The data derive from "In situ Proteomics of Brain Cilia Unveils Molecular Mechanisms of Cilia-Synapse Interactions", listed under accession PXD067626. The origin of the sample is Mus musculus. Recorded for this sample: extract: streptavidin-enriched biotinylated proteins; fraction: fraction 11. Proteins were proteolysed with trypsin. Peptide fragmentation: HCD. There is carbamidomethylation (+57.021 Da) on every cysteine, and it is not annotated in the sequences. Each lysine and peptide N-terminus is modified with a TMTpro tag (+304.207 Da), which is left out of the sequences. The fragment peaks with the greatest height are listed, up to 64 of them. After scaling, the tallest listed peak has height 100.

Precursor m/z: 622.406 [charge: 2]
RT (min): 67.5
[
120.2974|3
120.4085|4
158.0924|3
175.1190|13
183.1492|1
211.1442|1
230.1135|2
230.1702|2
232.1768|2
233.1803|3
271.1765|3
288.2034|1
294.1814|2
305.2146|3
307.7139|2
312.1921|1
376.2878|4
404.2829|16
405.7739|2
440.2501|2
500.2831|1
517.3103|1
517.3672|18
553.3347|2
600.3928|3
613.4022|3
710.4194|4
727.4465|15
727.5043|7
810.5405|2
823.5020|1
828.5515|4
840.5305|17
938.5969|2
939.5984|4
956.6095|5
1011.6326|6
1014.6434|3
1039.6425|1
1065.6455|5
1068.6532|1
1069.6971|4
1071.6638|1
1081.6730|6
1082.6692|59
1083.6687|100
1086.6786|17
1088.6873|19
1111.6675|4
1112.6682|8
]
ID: VLPLTQLR [confident]
Modified residues: only the fixed ones; Elemental formula: C51[13C]7H103N13[15N]2O14; Observed mass: 1242.797 Da; Specificity: one end was not made by the enzyme; Order taken from the database: P3-L4
Interpreted peaks:
[
120.2974|3 <unassigned>
120.4085|4 <unassigned>
158.0924|3 <y1-NH3+>
175.1190|13 <y1+>
183.1492|1 <unassigned>
211.1442|1 <unassigned>
230.1135|2 <unassigned>
230.1702|2 <unassigned>
232.1768|2 <unassigned>
233.1803|3 <unassigned>
271.1765|3 <y2-NH3+>
288.2034|1 <y2+>
294.1814|2 <int. PLT-H2O>
305.2146|3 <cleaved tag>
307.7139|2 <unassigned>
312.1921|1 <int. PLT>
376.2878|4 <a1+>
404.2829|16 <b1+>
405.7739|2 <unassigned>
440.2501|2 <int. PLTQ>
500.2831|1 <y4-NH3+>
517.3103|1 <y4+>
517.3672|18 <b2+>
553.3347|2 <int. PLTQL>
600.3928|3 <unassigned>
613.4022|3 <precursor-H2O++>
710.4194|4 <y6-NH3+>
727.4465|15 <y6+>
727.5043|7 <b4+>
810.5405|2 <b5-H2O+>
823.5020|1 <y7-NH3+>
828.5515|4 <b5+>
840.5305|17 <y7+>
938.5969|2 <b6-H2O+>
939.5984|4 <unassigned>
956.6095|5 <b6+>
1011.6326|6 <unassigned>
1014.6434|3 <unassigned>
1039.6425|1 <unassigned>
1065.6455|5 <unassigned>
1068.6532|1 <unassigned>
1069.6971|4 <b7+>
1071.6638|1 <unassigned>
1081.6730|6 <unassigned>
1082.6692|59 <unassigned>
1083.6687|100 <unassigned>
1086.6786|17 <unassigned>
1088.6873|19 <unassigned>
1111.6675|4 <unassigned>
1112.6682|8 <unassigned>
]